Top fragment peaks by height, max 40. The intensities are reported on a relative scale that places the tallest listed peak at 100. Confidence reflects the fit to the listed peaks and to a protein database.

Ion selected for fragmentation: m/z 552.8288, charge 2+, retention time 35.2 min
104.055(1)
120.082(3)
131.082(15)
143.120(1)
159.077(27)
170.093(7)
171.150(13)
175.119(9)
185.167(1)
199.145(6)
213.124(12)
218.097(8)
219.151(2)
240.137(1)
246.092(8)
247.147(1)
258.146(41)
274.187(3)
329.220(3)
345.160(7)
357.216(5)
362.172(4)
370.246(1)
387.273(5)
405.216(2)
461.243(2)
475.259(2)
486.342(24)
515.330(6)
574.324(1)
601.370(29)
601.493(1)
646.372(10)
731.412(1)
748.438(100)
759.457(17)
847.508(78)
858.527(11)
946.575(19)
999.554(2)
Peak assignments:
- F immonium, 120.082
- a2, 131.082
- b2, 159.077
- int VV-CO, 171.150
- y1, 175.119
- int VV, 199.145
- int VF-CO, 219.151
- b3-H2O, 240.137
- int VF, 247.147
- b3, 258.146
- y2, 274.187
- a4, 329.220
- b4, 357.216
- int VFD, 362.172
- y3-NH3, 370.246
- y3, 387.273
- int VVFD, 461.243
- int FDVL, 475.259
- y4, 486.342
- y5, 601.370
- y6-NH3, 731.412
- y6, 748.438
- y7, 847.508
- y8, 946.575
Putative peptide: SAVVFDVLVR (99%)
Modified residues: none
Calculated monoisotopic mass: 1103.6339 Da
Error: +8.3 ppm
Bonds covered: 8 of 9
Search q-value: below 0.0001
Organism: Nitratidesulfovibrio vulgaris
Neutral mass: 1103.643 Da
Looks chimeric with: NMVIMGLGLR/2 at m/z 552.31, with b2 246.092, b3 345.160, y5 515.330, y6 646.372, y7 759.457, y8 858.527

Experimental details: The study's record names Nitratidesulfovibrio vulgaris str. Hildenborough and Methanococcus maripaludis S2. Conditions of this sample: material: whole cells; medium: CCMA medium, anaerobic, 37 °C; time: stationary phase. Protein cleavage by trypsin. Peptides were fragmented with HCD and the spectra were recorded on Orbitrap Exploris 480.